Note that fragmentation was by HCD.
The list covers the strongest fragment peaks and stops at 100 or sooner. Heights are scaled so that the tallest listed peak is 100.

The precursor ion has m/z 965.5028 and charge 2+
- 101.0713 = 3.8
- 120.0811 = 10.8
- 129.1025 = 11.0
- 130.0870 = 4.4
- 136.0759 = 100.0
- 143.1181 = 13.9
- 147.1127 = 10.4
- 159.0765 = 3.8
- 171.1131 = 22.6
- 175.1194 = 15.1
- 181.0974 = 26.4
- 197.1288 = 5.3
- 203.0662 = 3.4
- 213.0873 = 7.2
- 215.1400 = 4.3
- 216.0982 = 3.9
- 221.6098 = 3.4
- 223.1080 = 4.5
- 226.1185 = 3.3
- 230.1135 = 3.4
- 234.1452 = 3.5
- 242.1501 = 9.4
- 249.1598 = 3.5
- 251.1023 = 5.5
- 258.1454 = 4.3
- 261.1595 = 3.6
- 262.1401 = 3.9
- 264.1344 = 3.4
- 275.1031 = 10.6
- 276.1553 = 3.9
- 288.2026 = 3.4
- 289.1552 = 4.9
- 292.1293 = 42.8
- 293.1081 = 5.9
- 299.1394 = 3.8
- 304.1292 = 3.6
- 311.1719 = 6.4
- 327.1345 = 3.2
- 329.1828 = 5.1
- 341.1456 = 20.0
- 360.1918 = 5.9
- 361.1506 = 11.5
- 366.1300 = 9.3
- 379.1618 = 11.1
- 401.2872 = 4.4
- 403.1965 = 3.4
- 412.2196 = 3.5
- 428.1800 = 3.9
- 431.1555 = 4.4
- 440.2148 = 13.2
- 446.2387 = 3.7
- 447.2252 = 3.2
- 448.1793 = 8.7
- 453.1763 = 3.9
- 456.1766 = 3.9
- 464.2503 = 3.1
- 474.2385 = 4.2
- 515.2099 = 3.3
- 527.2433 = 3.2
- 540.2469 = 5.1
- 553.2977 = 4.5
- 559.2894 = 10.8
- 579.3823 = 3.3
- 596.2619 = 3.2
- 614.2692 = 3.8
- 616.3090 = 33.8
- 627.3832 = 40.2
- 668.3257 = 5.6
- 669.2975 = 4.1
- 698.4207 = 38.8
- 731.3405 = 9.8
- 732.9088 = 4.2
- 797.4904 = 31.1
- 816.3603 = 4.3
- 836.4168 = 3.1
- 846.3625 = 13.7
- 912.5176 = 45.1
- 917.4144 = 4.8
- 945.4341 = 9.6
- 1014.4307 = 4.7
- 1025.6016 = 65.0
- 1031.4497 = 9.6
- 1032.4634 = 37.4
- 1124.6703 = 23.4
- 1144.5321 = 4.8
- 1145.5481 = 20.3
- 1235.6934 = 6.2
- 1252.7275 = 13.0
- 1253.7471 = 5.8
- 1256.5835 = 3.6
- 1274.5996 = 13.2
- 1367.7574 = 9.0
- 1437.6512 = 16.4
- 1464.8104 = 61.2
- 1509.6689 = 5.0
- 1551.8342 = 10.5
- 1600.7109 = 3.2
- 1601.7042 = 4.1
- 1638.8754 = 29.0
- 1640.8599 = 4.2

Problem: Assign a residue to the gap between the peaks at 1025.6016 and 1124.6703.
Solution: gap=99.0687; residue=valine (V); residue mass=99.0684

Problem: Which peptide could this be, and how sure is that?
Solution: YQSSPDQVIDVAPELLR (almost certain)

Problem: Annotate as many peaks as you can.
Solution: 175.1194 y_1, 288.2026 y_2, 401.2872 y_3, 627.3832 y_5, 698.4207 y_6, 797.4904 y_7, 912.5176 y_8, 1025.6016 y_9, 1124.6703 y_10, 1252.7275 y_11, 1367.7574 y_12, 1464.8104 y_13, 732.9088 y_13++, 1551.8342 y_14, 1638.8754 y_15, 292.1293 b_2, 379.1618 b_3, 1235.6934 y_11-NH3, 275.1031 b_2-NH3, 361.1506 b_3-H2O, 448.1793 b_4-H2O, 264.1344 a_2, 143.1181 VA-CO internal, 171.1131 VA internal, 213.0873 PD internal, 216.0982 QS internal, 341.1456 PDQ internal, 428.1800 SPDQ internal, 440.2148 PDQV internal, 553.2977 PDQVI internal, 668.3257 PDQVID internal, 101.0713 imm Q, 136.0759 imm Y

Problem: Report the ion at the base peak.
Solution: m/z 136.0759: imm Y, the immonium ion of tyrosine.

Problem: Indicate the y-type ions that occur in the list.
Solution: y1, y2, y3, y5, y6, y7, y8, y9, y10, y11, y12, y13, y14 and y15.

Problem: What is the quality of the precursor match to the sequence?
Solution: The computed m/z is 965.4995; the error is therefore +3.5 ppm.

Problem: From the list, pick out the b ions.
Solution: b2 and b3.